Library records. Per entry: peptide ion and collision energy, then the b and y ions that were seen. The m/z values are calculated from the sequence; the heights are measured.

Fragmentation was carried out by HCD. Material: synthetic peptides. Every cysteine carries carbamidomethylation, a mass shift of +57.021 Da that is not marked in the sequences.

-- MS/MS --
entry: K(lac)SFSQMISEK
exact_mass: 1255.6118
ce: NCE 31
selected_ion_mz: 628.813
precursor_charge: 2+
147.113   91 y_1
276.155   20 y_2
288.155   93 b_2
363.187   100 y_3
368.189   8 y_6++
435.224   67 b_3
447.723   3 b_7++
476.271   41 y_4
485.239   6 y_8++
522.256   20 b_4
607.312   71 y_5
650.314   23 b_5
735.371   26 y_6
781.355   23 b_6
822.403   86 y_7
969.471   98 y_8
1056.503   52 y_9

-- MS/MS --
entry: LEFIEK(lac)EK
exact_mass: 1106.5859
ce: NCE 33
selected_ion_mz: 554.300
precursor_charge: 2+
147.113   60 y_1
243.134   100 b_2
276.155   46 y_2
390.202   10 b_3
503.286   7 b_4
632.329   6 b_5
832.445   5 b_6

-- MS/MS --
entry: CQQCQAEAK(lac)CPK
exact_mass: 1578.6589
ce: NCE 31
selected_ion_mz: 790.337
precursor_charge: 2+
147.113   100 y_1
244.166   54 y_2
417.155   9 b_3
646.292   15 y_10++
675.349   2 y_5
875.429   1 y_7
1003.488   22 y_8
1176.477   8 b_9

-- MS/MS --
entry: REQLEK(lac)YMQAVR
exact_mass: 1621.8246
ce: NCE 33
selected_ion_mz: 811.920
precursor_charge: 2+
175.119   100 y_1
428.730   9 b_6++
656.336   12 b_5
967.503   21 y_7
1019.516   16 b_7
1096.546   7 y_8
1150.556   14 b_8
1209.630   14 y_9
1337.688   11 y_10
1349.652   15 b_10
1448.720   20 b_11
1466.731   13 y_11

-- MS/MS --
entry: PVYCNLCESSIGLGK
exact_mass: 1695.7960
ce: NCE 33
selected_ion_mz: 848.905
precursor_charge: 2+
147.113   15 y_1
197.128   100 b_2
204.134   63 y_2
317.218   21 y_3
360.192   31 b_3
374.240   80 y_4
487.324   23 y_5
520.222   14 b_4
574.356   22 y_6
634.265   10 b_5
661.388   31 y_7
669.313   3 y_12++
747.349   16 b_6
750.845   2 y_13++
790.430   22 y_8
907.380   5 b_7
950.461   55 y_9
1036.423   5 b_8
1063.545   24 y_10
1123.455   3 b_9
1177.588   32 y_11
1210.487   4 b_10
1337.619   29 y_12
1500.682   32 y_13
1599.750   5 y_14

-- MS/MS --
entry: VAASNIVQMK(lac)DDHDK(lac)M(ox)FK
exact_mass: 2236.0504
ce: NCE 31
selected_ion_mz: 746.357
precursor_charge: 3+
147.113   30 y_1
171.113   100 b_2
242.150   14 b_3
294.181   6 y_2
329.182   20 b_4
441.217   10 y_3
556.309   6 b_6
641.333   6 y_4
655.377   1 b_7
727.818   2 y_10++
741.356   3 b_13++
756.360   3 y_5
791.847   6 y_11++
798.870   5 b_14++
841.382   22 y_12++
893.419   1 y_6
897.924   1 y_13++
898.928   9 b_15++
954.945   15 y_14++
998.461   4 y_15++
1008.445   10 y_7
1033.980   7 y_16++
1069.498   10 y_17++
1123.472   8 y_8
1323.589   11 y_9
1454.629   5 y_10
1582.688   2 y_11

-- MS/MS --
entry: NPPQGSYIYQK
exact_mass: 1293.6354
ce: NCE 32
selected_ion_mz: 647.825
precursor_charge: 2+
147.113   69 y_1
212.103   54 b_2
275.171   20 y_2
309.156   22 b_3
438.235   46 y_3
542.277   67 y_9++
551.319   25 y_4
590.803   100 y_10++
714.382   8 y_5
801.414   17 y_6
857.415   40 b_8
858.436   58 y_7
986.494   22 y_8
1083.547   91 y_9

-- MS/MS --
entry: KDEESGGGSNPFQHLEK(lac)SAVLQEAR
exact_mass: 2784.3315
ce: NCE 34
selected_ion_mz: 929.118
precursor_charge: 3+
175.119   21 y_1
244.129   17 b_2
246.156   28 y_2
373.172   4 b_3
375.199   8 y_3
481.197   4 b_10++
502.214   8 b_4
503.257   15 y_4
529.723   5 b_11++
589.246   6 b_5
616.341   31 y_5
646.268   3 b_6
667.286   3 b_13++
703.289   3 b_7
715.410   22 y_6
726.894   26 y_12++
735.816   23 b_14++
760.311   4 b_8
786.447   27 y_7
790.923   3 y_13++
792.358   6 b_15++
847.343   7 b_9
856.879   12 b_16++
864.457   2 y_14++
873.479   58 y_8
912.984   35 y_15++
956.937   8 b_17++
961.386   51 b_10
970.005   6 y_16++
1000.453   3 b_18++
1013.521   4 y_17++
1035.972   6 b_19++
1042.032   5 y_18++
1070.543   7 y_19++
1073.595   58 y_9
1085.506   6 b_20++
1099.053   16 y_20++
1142.048   2 b_21++
1142.569   23 y_21++
1202.638   100 y_10
1205.507   17 b_12
1207.091   6 y_22++
1271.612   12 y_23++
1315.722   73 y_11
1329.125   16 y_24++
1333.566   28 b_13
1452.781   51 y_12
1470.624   4 b_14
1580.839   16 y_13
1583.708   2 b_15
1727.907   5 y_14
1824.960   5 y_15